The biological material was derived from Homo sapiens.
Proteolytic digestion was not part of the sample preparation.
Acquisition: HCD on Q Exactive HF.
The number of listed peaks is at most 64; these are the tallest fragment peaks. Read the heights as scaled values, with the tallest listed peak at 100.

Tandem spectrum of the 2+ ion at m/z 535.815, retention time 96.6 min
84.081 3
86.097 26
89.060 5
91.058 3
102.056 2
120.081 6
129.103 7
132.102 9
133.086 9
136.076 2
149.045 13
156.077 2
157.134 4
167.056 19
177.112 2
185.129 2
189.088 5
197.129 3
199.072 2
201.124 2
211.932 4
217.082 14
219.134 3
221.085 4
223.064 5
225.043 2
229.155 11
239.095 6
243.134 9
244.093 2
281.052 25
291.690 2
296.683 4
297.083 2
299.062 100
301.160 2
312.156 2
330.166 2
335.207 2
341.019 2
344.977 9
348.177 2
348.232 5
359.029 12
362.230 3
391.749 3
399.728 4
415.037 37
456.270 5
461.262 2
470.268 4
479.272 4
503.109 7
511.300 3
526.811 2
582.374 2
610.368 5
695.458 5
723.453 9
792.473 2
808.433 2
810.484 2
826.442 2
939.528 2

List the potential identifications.
IFLHVLSEL
Confidence: confident

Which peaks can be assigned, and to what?
132.102 y1 | 348.177 y3 | 461.262 y4 | 479.272 y8++ | 511.300 b4 | 610.368 b5 | 723.453 b6 | 362.230 b6++ | 810.484 b7 | 939.528 b8 | 470.268 b8++ | 243.134 y2-H2O | 330.166 y3-H2O | 296.683 b5-H2O++ | 792.473 b7-H2O | 582.374 a5 | 695.458 a6 | 526.811 precursor-H2O++ | 86.097 imm L/I | 102.056 imm E | 120.081 imm F

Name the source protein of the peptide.
E3 ubiquitin-protein ligase TTC3 (TTC3, P53804), residues 888 to 896.

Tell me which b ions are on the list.
b4, b5, b6, b7 and b8.